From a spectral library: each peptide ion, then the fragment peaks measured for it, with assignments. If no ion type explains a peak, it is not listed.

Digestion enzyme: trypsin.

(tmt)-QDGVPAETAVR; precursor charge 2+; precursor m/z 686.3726
141.101 15 internal-PA-CO
143.118 6 internal-AV-CO
158.091 53 y1-NH3
169.097 18 internal-PA
171.111 8 internal-AV
173.090 7 internal-TA
175.118 100 y1
230.170 32 tag ion
257.161 6 y2-NH3
358.227 12 b1
429.242 6 y4-NH3
446.272 17 y4
473.253 28 b2
530.273 21 b3
569.288 5 internal-PAETAV
575.311 5 y5
601.348 25 a4
611.335 4 b4-H2O
629.342 63 b4
677.368 8 precursor-H2O++
677.864 21 precursor-NH3++
726.395 8 b5
743.401 53 y7
797.433 14 b6
842.470 10 y8
899.492 49 y9
926.476 19 b7
1014.516 13 y10
1027.522 4 b8
1098.566 11 b9
1197.625 11 b10
Confidence in the match: 99%

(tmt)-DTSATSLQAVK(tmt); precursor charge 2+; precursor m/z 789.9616
171.075 5 internal-TS-H2O
189.088 3 internal-TS
230.170 100 tag ion
345.196 9 b1
376.276 39 y1
418.248 3 a2
446.242 9 b2
475.341 35 y2
505.277 4 a3
533.275 21 b3
546.380 34 y3
576.318 6 a4
604.316 24 b4
657.415 5 y4-NH3
674.439 36 y4
705.361 21 b5
774.381 8 b6-H2O
780.952 28 precursor-H2O++
781.451 32 precursor-NH3++
787.524 16 y5
792.396 24 b6
874.553 19 y6
877.484 5 a7
887.470 4 b7-H2O
905.478 17 b7
975.603 17 y7
1005.540 4 a8
1033.532 21 b8
1046.636 10 y8
1104.571 12 b9
1133.678 4 y9
1203.643 16 b10
1234.719 11 y10
Confidence in the match: 99%

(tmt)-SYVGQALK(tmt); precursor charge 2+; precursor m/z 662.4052
136.075 18 Y immonium
230.170 100 tag ion
376.271 13 y1
452.265 10 a2
480.265 26 b2
489.362 10 y2
560.398 33 y3
579.341 16 b3
688.450 22 y4
745.472 48 y5
764.416 63 b5
835.448 52 b6
844.550 10 y6
Confidence in the match: 99%

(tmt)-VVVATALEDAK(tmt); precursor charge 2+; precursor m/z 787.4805
230.171 100 tag ion
329.236 47 b1
428.303 70 b2
447.309 84 y2
527.368 46 b3
598.410 50 b4
691.383 16 y4
699.466 22 b5
770.494 32 b6
804.465 21 y5
875.506 24 y6
883.590 19 b7
976.555 19 y7
1047.570 19 y8
1127.642 29 b9
1198.700 12 b10
Confidence in the match: 99%

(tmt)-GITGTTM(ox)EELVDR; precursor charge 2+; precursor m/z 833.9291
158.091 2 y1-NH3
175.118 48 y1
176.119 4 y1 13C
230.168 7 tag ion
273.120 1 y2-NH3
502.294 1 y4
631.338 3 y5
659.394 2 b5
732.438 2 a6
760.441 3 b6
801.930 100 precursor-CH4SO++
824.922 6 precursor-H2O++
1036.503 2 b8
1102.539 1 y10-CH4SO
1203.574 2 y11-CH4SO
1267.586 2 y11
Confidence in the match: 99%